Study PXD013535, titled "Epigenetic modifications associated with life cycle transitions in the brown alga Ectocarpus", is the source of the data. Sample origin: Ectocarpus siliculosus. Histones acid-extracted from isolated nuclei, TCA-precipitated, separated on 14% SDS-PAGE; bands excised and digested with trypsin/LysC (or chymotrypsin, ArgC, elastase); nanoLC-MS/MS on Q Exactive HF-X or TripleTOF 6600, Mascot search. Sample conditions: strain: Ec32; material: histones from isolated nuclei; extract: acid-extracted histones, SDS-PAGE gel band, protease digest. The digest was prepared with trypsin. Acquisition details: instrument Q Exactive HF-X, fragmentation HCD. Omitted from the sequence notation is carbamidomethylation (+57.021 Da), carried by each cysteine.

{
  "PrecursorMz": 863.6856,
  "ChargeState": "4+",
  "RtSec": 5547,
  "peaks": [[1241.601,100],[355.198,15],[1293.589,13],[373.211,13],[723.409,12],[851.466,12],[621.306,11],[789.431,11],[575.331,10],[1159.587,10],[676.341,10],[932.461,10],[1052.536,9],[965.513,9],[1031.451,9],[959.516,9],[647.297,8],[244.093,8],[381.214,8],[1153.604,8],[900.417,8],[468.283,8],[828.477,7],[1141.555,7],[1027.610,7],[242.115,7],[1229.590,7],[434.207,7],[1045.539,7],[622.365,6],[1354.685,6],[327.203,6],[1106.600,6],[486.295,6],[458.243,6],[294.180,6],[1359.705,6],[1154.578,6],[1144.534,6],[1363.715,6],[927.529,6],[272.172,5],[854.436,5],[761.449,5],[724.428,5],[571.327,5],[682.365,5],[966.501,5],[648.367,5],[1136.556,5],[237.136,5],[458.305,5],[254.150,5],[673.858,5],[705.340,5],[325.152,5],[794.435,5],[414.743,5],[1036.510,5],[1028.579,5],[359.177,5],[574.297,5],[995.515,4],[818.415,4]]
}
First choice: ENVDWEYLEGAWVVKGNVPLTSNGATGAISFK
Confidence: 90%
Monoisotopic mass: 3450.7096 Da
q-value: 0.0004
Measured neutral mass: 3450.713 Da
Matched peaks: b2 = 244.093, y2 = 294.180, b3-H2O = 325.152, y3 = 381.214, y6 = 622.365, y14-NH3^2+ = 673.858, y14^2+ = 682.365, y7 = 723.409, y8 = 794.435, y9 = 851.466, y10 = 965.513, b8-H2O = 1031.451, b18-NH3^2+ = 1036.510, y11 = 1052.536, y12-NH3 = 1136.556, b20-NH3^2+ = 1141.555, y12 = 1153.604, y14 = 1363.715
Probable second peptide in the scan: HVPAAVPGVMFLSGGMSEEEASINLNLMNSTPR/4 at m/z 864.67, with b2 = 237.136, y2 = 272.172, y5 = 574.297, b6 = 575.331, y6 = 705.340, y7 = 818.415, b9 = 828.477, y8 = 932.461, b10 = 959.516, y10 = 1159.587, y12 = 1359.705